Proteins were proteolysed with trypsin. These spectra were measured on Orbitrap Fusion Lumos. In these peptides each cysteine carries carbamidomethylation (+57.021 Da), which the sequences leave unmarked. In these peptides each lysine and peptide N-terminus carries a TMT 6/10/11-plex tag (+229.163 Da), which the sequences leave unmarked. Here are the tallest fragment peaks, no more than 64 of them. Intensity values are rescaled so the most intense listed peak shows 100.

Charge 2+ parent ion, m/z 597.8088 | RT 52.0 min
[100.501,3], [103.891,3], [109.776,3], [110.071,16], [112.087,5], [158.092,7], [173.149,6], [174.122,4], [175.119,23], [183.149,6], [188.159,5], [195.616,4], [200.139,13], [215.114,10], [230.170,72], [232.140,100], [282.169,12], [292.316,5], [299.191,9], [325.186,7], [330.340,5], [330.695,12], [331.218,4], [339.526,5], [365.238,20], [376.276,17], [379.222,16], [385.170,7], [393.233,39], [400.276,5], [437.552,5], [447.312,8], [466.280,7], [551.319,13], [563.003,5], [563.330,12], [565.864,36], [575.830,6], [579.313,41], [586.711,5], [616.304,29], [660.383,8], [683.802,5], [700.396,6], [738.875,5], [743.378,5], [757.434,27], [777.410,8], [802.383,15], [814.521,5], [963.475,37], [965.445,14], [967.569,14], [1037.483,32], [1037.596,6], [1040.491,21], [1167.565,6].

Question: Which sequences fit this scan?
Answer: YWPTADGR
Confidence: high

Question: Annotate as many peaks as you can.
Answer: 112.09 imm. R-NH3; 158.09 y1-NH3; 175.12 y1; 215.11 y2-NH3; 230.17 intact tag; 232.14 y2; 365.24 a1; 385.17 int PTAD; 393.23 b1; 551.32 a2; 579.31 b2; 616.30 y6; 777.41 b4; 802.38 y7; 963.48 b6